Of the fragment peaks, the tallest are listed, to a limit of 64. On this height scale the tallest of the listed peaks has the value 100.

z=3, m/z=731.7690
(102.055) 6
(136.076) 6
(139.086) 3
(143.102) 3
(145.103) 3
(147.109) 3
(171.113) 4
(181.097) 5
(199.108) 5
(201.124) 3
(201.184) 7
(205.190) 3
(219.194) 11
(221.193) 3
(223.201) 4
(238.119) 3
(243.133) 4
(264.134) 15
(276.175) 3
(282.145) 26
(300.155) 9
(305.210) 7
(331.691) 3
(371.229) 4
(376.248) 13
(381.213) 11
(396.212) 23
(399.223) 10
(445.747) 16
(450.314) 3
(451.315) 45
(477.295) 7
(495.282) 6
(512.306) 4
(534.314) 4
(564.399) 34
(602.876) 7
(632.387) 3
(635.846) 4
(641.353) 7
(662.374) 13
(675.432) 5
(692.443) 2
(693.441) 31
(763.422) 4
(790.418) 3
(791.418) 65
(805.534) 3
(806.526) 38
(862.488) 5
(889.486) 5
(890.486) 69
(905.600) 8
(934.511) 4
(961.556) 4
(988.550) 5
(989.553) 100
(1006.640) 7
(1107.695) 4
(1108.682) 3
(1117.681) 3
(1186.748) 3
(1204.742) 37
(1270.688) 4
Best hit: [+304.2054]-ATGQEVVPTTVLELK[+304.2054]
Confidence: confident
Theoretical neutral mass: 2192.2878 Da
Error: -1.2 ppm
Share of listed intensity explained: 77%
Source protein: Aminopeptidase N (PTTT1_LOCUS22163, A0A8J9S8T6)
Organism: Phaeodactylum tricornutum
Residues the ladder does not order: none
Identified fragments:
102.055	immonium E
171.113	int(PT-CO)
181.097	int(PT-H2O)
199.108	int(PT)
201.124	int(TV)
243.133	int(LE)
282.145	int(PTT-H2O)
300.155	int(PTT)
305.210	cleaved tag
376.248	b1
399.223	int(VPTT)
451.315	y1
477.295	b2
512.306	int(PTTVL)
534.314	b3
564.399	y2
602.876	y8 2+
662.374	b4
675.432	y3-H2O
693.441	y3
763.422	a5
791.418	b5
806.526	y4
862.488	a6
890.486	b6
905.600	y5
961.556	a7
989.553	b7
1006.640	y6
1107.695	y7
1204.742	y8
1270.688	b10-H2O

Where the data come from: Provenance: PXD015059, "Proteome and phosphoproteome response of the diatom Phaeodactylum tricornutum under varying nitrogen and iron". Taxonomy: Phaeodactylum tricornutum. Conditions of this sample: material: cells. Enzymatic digestion was performed using trypsin. The spectra were recorded on LTQ Orbitrap Velos.